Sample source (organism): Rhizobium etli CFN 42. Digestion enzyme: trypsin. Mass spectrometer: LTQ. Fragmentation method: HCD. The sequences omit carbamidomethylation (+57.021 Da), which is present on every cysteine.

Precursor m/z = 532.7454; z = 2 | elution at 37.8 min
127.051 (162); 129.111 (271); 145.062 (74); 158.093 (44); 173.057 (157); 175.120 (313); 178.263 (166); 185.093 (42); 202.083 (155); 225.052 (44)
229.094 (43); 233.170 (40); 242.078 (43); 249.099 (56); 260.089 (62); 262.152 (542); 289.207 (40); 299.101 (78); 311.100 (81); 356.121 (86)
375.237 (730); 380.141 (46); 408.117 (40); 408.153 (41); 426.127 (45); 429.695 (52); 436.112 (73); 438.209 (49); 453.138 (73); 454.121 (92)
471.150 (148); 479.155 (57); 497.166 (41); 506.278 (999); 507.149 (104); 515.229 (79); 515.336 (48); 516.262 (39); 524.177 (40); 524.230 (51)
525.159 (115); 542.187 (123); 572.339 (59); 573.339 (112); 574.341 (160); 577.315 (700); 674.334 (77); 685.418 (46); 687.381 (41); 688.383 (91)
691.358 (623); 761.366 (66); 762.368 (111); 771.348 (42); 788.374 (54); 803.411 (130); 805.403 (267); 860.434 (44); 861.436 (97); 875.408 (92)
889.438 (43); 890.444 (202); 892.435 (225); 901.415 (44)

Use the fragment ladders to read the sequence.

Precursor: m/z 532.7454; charge: 2+; neutral mass: 1063.476 Da.

y ladder (C-terminus first), start = water + proton (19.018):
y1 175.120: +156.102 = R
y2 262.152: +87.032 = S
y3 375.237: +113.085 = L/I
y4 506.278: +131.041 = M
y5 577.315: +71.037 = A
y6 691.358: +114.043 = N
y7 805.403: +114.045 = N
y8 892.435: +87.032 = S
Remaining mass between the last y ion and MH+: 172.05 = a gap that may be D + G (this step gives no order)

In the b series, reading runs from the N-terminus and begins at a proton (1.007):
b2 173.057: +172.050 = a gap that may be D + G (this step gives no order)
b3 260.089: +87.032 = S

That gives [172.050 Da]SNNAMLSR; these steps do not settle the rest. L stands for leucine or isoleucine, which have the same mass.

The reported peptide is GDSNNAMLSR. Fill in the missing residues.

172.050 Da is GD, whose residues add up to 172.048.
Total: 1063.472 Da calculated, 1063.476 Da from the precursor.

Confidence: firm, 99%
What each peak is: 145.062 a2+ | 158.093 y1-NH3+ | 173.057 b2+ | 175.120 y1+ | 202.083 int SN | 229.094 int NN | 242.078 b3-H2O+ | 260.089 b3+ | 262.152 y2+ | 356.121 b4-H2O+ | 375.237 y3+ | 438.209 y8-NH3++ | 471.150 b5-NH3+ | 506.278 y4+ | 524.230 p-NH3++ | 542.187 b6-NH3+ | 577.315 y5+ | 674.334 y6-NH3+ | 691.358 y6+ | 788.374 y7-NH3+ | 805.403 y7+ | 875.408 y8-NH3+ | 892.435 y8+